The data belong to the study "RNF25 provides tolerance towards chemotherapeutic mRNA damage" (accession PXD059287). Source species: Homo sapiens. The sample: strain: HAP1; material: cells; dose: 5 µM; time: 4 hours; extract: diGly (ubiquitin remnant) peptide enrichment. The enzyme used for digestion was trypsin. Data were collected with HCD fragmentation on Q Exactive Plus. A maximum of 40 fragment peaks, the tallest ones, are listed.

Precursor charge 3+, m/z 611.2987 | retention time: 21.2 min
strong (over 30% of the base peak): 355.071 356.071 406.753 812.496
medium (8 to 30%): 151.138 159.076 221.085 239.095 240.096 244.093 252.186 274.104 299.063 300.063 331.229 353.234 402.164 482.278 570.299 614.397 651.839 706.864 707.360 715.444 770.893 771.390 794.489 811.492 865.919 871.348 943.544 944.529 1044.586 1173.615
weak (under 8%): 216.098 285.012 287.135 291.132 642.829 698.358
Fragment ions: 151.138 = y1, 252.186 = y2, 353.234 = y3, 482.278 = y4, 614.397 = y5, 715.444 = y6, 812.496 = y7, 406.753 = y7 2+, 943.544 = y8, 1044.586 = y9, 651.839 = y11 2+, 865.919 = y15 2+, 159.076 = b2, 274.104 = b3, 402.164 = b4, 794.489 = y7-H2O, 642.829 = y11-H2O 2+, 706.864 = y12-H2O 2+, 707.360 = y12-NH3 2+, 770.893 = y13-H2O 2+, 771.390 = y13-NH3 2+, 871.348 = b8-H2O, 216.098 = int DQ-CO, 244.093 = int DQ, 331.229 = int PTK[+4.0251]
Best match: TGDQQEETMPTK[+4.0251]ETTK[+4.0251] (0.99)
Monoisotopic mass: 1830.8757 Da
Error: -0.8 ppm
Matched intensity: 61%
Bond coverage: 14 of 15
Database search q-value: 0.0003
From protein: Mitotic checkpoint serine/threonine-protein kinase BUB1 beta (BUB1B, O60566)
Protein's organism: Homo sapiens